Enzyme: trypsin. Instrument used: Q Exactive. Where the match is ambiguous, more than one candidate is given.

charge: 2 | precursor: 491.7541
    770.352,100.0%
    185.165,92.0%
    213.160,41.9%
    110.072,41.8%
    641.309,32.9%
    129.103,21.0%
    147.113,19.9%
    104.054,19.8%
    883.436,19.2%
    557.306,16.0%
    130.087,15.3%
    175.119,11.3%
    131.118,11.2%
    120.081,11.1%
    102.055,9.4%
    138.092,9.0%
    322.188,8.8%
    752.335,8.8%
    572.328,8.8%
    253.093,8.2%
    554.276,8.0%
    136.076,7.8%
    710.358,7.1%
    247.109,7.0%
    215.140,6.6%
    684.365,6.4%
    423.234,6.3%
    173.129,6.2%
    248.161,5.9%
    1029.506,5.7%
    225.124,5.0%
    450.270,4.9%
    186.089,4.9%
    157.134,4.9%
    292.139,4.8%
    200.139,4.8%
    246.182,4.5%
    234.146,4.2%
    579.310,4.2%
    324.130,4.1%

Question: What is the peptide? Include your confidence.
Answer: VLESMTFR, secure, 99%

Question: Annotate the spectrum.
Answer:
  102.055 E immonium
  104.054 M immonium
  120.081 F immonium
  175.119 y1
  185.165 a2
  213.160 b2
  322.188 y2
  423.234 y3
  554.276 y4
  641.309 y5
  752.335 y6-H2O
  770.352 y6
  883.436 y7

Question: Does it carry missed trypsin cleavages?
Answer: Missed cleavages: none.

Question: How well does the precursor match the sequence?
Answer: With a calculated m/z of 491.7550, the error comes to -1.7 ppm.

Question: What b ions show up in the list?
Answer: b2.

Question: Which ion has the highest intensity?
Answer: m/z 770.352 represents y6, namely the last 6 residues (ESMTFR), charge 1+.